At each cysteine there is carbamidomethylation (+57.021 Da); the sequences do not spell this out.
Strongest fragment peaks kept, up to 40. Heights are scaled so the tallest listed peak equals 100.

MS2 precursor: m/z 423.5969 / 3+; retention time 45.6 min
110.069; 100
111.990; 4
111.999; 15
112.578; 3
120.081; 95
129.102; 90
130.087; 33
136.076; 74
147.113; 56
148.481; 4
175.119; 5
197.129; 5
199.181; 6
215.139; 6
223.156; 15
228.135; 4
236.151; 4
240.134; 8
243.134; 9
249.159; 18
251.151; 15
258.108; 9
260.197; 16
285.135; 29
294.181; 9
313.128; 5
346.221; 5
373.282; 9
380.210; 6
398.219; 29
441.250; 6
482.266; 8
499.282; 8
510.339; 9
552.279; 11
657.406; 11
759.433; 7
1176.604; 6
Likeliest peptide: KQEIIFHILK - high
Molecular formula: C61H101N15O14
Monoisotopic mass: 1267.7652 Da
Share of listed intensity explained: 75%
Bond coverage: 6 of 9
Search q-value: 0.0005
Order not shown by the fragments: K1-I4
Peak identities: 110.069: imm H, 120.081: b2-H2O(2+), 129.102: y1-H2O, 130.087: y1-NH3, 147.113: y1, 215.139: int. EI-CO, 223.156: int. HI-CO, 240.134: b2-NH3, 243.134: int. EI, 251.151: int. HI, 258.108: int. QE, 260.197: y2, 285.135: int. FH, 373.282: y3, 398.219: int. IFH, 482.266: b4-NH3, 499.282: b4, 510.339: y4, 657.406: y5, 759.433: b6

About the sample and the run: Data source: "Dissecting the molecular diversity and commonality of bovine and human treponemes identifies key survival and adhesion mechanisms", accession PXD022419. The sample: organism: Treponema pedis; material: cell pellet. Digestion was done with trypsin. Instrument of acquisition: Q Exactive.